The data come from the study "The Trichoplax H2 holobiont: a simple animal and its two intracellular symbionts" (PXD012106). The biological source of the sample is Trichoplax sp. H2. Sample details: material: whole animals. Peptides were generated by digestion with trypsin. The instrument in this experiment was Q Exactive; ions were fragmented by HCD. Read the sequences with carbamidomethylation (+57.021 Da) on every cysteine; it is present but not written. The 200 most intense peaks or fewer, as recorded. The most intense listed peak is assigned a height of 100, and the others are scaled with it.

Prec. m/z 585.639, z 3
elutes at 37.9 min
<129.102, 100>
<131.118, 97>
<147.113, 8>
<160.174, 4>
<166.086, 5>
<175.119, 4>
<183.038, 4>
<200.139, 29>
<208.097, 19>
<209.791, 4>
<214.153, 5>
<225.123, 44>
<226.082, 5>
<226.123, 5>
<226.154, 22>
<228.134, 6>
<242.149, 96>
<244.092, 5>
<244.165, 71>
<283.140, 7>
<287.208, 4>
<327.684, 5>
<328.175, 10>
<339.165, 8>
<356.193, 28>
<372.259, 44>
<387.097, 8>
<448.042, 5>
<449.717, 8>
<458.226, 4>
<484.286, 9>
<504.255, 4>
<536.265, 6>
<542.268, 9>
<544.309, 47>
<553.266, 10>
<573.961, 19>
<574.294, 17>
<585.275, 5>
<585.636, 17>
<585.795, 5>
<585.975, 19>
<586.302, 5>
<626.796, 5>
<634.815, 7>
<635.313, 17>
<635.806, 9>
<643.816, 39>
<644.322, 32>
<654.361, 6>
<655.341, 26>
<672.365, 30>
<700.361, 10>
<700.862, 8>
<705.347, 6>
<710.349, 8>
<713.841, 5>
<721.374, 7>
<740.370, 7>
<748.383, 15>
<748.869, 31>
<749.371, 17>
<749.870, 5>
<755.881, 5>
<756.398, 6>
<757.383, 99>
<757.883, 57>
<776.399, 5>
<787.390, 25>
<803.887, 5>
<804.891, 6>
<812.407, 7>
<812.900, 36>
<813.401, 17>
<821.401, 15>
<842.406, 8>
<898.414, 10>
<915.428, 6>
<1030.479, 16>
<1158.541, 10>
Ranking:
#1 LQNIKQDQDQGDKPK 99%
Modifications: none; Share of listed intensity explained: 78%; Order not fixed by the main ion series: none
Fragment annotation:
* 129.102 = y1-H2O
* 757.383 = y13++
* 242.149 = b2
* 244.165 = y2
* 757.883 = y13++ iso1
* 544.309 = y5
* 225.123 = b2-NH3
* 372.259 = y3
* 643.816 = y11++
* 812.900 = y14-NH3++
* 644.322 = y11++ iso1
* 748.869 = y13-NH3++
* 672.365 = y6
* 200.139 = int NI-CO
* 356.193 = b3
* 655.341 = y6-NH3
* 787.390 = y7
* 226.154 = y2-H2O
* 585.975 = precursor+++ iso1
* 749.371 = y13-NH3++ iso1
* 635.313 = y11-NH3++
* 813.401 = y14-NH3++ iso1
* 585.636 = precursor+++
* 1030.479 = y9
* 821.401 = y14++
* 748.383 = y13-H2O++
* 1158.541 = y10
* 700.361 = y12++
* 328.175 = y6-NH3++
* 898.414 = y8-NH3
* 484.286 = int QNIK
* 542.268 = b9++
* 449.717 = y8-NH3++
* 339.165 = b3-NH3
* 147.113 = y1
* 700.862 = y12++ iso1
* 812.407 = y14-H2O++
* 634.815 = b11++
* 654.361 = y6-H2O
* 228.134 = int NI
* 804.891 = b14++
* 214.153 = a2
* 749.870 = y13-NH3++ iso2
* 244.092 = int QD
* 327.684 = y6-H2O++
* 458.226 = y8++